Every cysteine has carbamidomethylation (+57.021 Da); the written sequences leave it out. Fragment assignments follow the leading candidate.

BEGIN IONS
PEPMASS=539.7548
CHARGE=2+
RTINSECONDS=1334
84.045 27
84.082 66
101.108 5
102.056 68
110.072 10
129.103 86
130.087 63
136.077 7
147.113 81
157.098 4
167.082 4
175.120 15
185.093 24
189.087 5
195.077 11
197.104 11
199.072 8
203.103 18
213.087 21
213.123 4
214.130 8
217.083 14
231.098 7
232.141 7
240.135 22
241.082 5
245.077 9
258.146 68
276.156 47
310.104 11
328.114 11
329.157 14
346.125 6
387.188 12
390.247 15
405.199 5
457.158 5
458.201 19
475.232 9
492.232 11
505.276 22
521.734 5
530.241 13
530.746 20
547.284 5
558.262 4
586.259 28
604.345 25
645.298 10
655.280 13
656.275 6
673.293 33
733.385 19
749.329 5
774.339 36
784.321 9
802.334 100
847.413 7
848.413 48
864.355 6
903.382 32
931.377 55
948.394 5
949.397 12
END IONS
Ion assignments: y1 (175.12) | y3 (390.25) | y4 (505.28) | y5 (604.35) | y6 (733.39) | y7 (848.41) | y8^2 (475.23) | b2 (231.10) | b3 (346.13) | b2-H2O (213.09) | b3-H2O (328.11) | b4-H2O (457.16) | a1 (102.06) | a2 (203.10) | parent-H2O^2 (530.75) | immonium E-H2O (84.05) | immonium K-NH3 (84.08) | immonium K (101.11)
Best match: (+42.01)-STDEVDSKR (confidence 0.80)
Measured neutral mass: 1077.495 Da

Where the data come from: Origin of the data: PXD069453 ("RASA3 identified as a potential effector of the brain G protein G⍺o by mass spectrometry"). Sample organism: Mus musculus. The study asks whether activated Gαo directly binds effector proteins in the brain. Gαo complexes were immunopurified from mouse brain lysates pretreated with GDP or GTPγS, with control IgG immunoprecipitations as negative controls, in triplicate, and analysed by LC-MS/MS to find proteins enriched with active Gαo. Recorded for this sample: material: whole brain lysate immunoprecipitate; treatment: anti-Gαo IP, GDP; dose: 100 µM nucleotide; extract: gel plug in-gel tryptic digest. Digestion was done with trypsin. The instrument in this experiment was Q Exactive Plus.